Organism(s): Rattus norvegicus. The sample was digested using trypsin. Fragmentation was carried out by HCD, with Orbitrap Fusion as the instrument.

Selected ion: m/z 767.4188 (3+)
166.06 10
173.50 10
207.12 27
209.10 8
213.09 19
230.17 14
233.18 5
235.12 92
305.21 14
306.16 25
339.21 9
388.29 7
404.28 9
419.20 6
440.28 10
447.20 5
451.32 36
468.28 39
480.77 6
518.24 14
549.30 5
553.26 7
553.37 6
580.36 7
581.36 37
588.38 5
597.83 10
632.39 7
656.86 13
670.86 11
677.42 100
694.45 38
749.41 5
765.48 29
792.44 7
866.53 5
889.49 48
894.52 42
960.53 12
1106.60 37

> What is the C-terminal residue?
It is lysine (K).

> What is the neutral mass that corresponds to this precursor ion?
Evaluating 3 × (m/z − 1.00728) gives 2299.235 Da.

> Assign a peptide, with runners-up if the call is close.
#1 [+304.2071]-YILAEPDPHAPDPEK[+304.2071] (0.99)

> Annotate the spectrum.
451.32 y1
580.36 y2
677.42 y3
339.21 y3 2+
792.44 y4
889.49 y5
960.53 y6
480.77 y6 2+
549.30 y7 2+
597.83 y8 2+
468.28 b1
581.36 b2
694.45 b3
765.48 b4
894.52 b5
1106.60 b7
670.86 b9 2+
440.28 a1
553.37 a2
866.53 a5
207.12 int. PH-CO
209.10 int. HA
213.09 int. PD
235.12 int. PH
306.16 int. PHA
447.20 int. PDPH
518.24 int. PDPHA
305.21 tag ion

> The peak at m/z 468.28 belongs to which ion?
The peak at m/z 468.28 is b1: the first residue (Y), charge 1+.